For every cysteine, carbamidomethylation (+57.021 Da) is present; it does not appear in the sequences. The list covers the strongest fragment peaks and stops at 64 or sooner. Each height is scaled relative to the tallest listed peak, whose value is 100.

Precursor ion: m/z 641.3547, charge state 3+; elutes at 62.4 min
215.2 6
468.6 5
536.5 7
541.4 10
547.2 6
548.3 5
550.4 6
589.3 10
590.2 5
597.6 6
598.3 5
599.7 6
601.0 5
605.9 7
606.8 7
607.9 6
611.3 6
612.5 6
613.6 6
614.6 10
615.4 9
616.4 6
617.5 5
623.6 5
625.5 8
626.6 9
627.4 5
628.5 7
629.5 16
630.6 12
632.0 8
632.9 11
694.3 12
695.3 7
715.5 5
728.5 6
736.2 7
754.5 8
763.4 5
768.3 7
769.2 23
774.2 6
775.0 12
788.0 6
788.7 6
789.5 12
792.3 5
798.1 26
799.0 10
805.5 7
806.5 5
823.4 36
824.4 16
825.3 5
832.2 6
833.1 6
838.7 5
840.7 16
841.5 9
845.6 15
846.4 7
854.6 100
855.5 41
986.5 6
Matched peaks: 547.2 y5 | 694.3 y6 | 823.4 y7 | 754.5 y13^2 | 798.1 y14^2 | 854.6 y15^2 | 215.2 b2 | 986.5 b9 | 550.4 b10^2 | 845.6 y15-18^2 | 541.4 b10-18^2 | 695.3 y6 13C | 824.4 y7 13C
Call: TLLSEKLNSIEFADTIK
Estimated confidence: high
Modified residues: none | Molecular formula: C86H144N20O29 | Monoisotopic mass: 1921.0408 Da | Precursor error: +0.8 ppm | Intensity explained: 37% | Observed mass: 1921.042 Da

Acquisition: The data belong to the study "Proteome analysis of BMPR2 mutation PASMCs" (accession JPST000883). Sample organism: Mus musculus. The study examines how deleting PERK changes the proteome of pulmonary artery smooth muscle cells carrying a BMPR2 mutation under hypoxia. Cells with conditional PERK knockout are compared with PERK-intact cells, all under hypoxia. Sample conditions: material: pulmonary artery smooth muscle cells; treatment: hypoxia. Protease used: trypsin. The mass spectrometer was Orbitrap Fusion ETD. The fragment scans are low resolution (about ±0.5 m/z).